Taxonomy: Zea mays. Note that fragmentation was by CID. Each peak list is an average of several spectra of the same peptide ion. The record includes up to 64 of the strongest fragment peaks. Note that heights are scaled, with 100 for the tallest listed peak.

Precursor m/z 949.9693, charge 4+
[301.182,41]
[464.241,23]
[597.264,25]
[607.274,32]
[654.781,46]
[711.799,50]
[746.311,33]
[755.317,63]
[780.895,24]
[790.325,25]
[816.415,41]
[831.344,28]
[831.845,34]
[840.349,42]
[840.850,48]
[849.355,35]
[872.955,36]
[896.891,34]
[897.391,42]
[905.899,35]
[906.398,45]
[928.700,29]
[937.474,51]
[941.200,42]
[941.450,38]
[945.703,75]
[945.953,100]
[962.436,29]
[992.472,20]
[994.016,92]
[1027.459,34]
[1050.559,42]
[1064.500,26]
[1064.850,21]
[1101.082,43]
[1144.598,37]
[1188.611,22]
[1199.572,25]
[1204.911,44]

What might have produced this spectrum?
SPPTSHPTTGTEDNSSTILELAQLLDVYDHLYPGK
Chance of being right: 99%

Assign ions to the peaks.
  945.953 parent-NH3^4+ M+1
  994.016 y17^2+
  945.703 parent-NH3^4+
  755.317 b15^2+
  937.474 y16^2+
  711.799 b14^2+
  840.850 b17-NH3^2+
  654.781 b13^2+
  906.398 b18^2+ M+1
  1204.911 y33^3+
  1101.082 y19^2+
  1050.559 y18^2+
  840.349 b17-H2O^2+
  897.391 b18-NH3^2+
  301.182 y3
  816.415 y14^2+
  1144.598 y20^2+
  872.955 y15^2+
  849.355 b17^2+
  905.899 b18^2+
  896.891 b18-H2O^2+
  746.311 b15-H2O^2+
  607.274 b6
  962.436 b19^2+
  790.325 b16-NH3^2+
  597.264 b12^2+
  780.895 y13^2+
  464.241 y4
  992.472 y8

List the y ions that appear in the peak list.
y3, y4, y8, y13, y14, y15, y16, y17, y18, y19, y20 and y33.

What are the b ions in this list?
b6, b12, b13, b14, b15, b17, b18 and b19.

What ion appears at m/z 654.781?
m/z 654.781: b13^2+, the first 13 residues (SPPTSHPTTGTED), charge 2+.